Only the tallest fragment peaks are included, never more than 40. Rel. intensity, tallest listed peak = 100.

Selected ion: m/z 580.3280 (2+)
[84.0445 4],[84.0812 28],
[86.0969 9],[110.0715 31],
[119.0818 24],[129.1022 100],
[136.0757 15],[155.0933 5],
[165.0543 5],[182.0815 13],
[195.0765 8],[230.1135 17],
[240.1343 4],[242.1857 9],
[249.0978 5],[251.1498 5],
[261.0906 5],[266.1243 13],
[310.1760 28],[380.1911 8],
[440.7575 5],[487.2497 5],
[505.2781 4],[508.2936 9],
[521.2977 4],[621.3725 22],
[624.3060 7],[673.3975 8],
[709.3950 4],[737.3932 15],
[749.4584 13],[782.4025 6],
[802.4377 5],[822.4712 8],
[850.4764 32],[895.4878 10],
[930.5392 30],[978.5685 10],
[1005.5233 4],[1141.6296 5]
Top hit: TQKEHLLKY (0.99)
Mods: none | Molecular formula: C53H86N14O15 | Monoisotopic mass: 1158.6397 Da | Precursor mass error: +1.5 ppm | Share of listed intensity explained: 52% | Source protein: WD repeat-containing protein 1 (WDR1, O75083) | Residues: 88-96 | Organism: Homo sapiens | Measured neutral mass: 1158.641 Da | Residues whose order the peaks leave open: T1-Q2
Annotated peaks:
ion	m/z
imm. E-H2O	84.04
imm. K-NH3	84.08
imm. L/I	86.10
imm. H	110.07
imm. Y	136.08
y1	182.08
b2	230.11
int. LK	242.19
int. HL	251.15
y2	310.18
int. EHL	380.19
b4	487.25
b5	624.31
y5	673.40
a6	709.40
b6	737.39
y6	802.44
b7	850.48
y7	930.54
b8	978.57

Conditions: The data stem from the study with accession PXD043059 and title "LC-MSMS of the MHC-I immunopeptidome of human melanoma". This sample is of Homo sapiens origin. Sample details: extract: MHC class I immunoprecipitated peptides. The analysis was done without digesting the sample with a protease. Data were collected on orbitrap.